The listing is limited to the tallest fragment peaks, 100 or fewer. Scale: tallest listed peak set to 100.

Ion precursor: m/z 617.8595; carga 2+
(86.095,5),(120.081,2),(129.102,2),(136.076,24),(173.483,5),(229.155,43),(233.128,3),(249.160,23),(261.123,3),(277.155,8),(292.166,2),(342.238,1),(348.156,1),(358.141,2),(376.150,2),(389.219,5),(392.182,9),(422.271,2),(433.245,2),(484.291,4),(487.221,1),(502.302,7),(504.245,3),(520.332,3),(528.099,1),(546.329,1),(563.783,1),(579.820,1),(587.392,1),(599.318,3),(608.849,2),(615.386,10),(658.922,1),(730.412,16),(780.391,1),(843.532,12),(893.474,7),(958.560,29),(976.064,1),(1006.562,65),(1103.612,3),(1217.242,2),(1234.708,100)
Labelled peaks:
* 86.095 = L/I immonium
* 136.076 = Y immonium
* 229.155 = y2
* 233.128 = int(PY-28)
* 249.160 = a2
* 261.123 = int(PY)
* 277.155 = b2
* 292.166 = int(YK)
* 342.238 = y3
* 376.150 = int(DPY)
* 389.219 = int(PYK)
* 392.182 = b3
* 422.271 = y7^2+
* 502.302 = int(PYKL)
* 504.245 = int(DPYK)
* 608.849 = precursor-18^2+
* 615.386 = int(PYKLL)
* 780.391 = b6
* 843.532 = y7
* 893.474 = b7
* 958.560 = y8
* 1006.562 = b8
* 1103.612 = b9
* 1234.708 = precursor
Shortlist: {"YIDPYKLLPL": 0.99}
Modified residues: none | Monoisotopic mass: 1233.7009 Da | Backbone bonds with an ion: 6 of 9 | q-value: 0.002 | Species: Homo sapiens | Precursor neutral mass: 1233.704 Da | Residues whose order the peaks leave open: Y1-I2, P4-K6

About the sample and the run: organism=Homo sapiens. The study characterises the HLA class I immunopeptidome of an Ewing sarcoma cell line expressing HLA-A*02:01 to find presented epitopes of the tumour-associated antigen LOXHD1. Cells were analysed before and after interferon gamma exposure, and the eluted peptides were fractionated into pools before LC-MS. Sample conditions: run type: fraction series; strain: SK-N-MC expressing HLA-A*02:01; material: cells; health: Ewing sarcoma; treatment: untreated; extract: HLA class I peptides (bb7.2 immunoprecipitation); fraction: 5. Was there a digestion step? No, the peptides were measured without protease treatment. The instrument in this experiment was Orbitrap Fusion.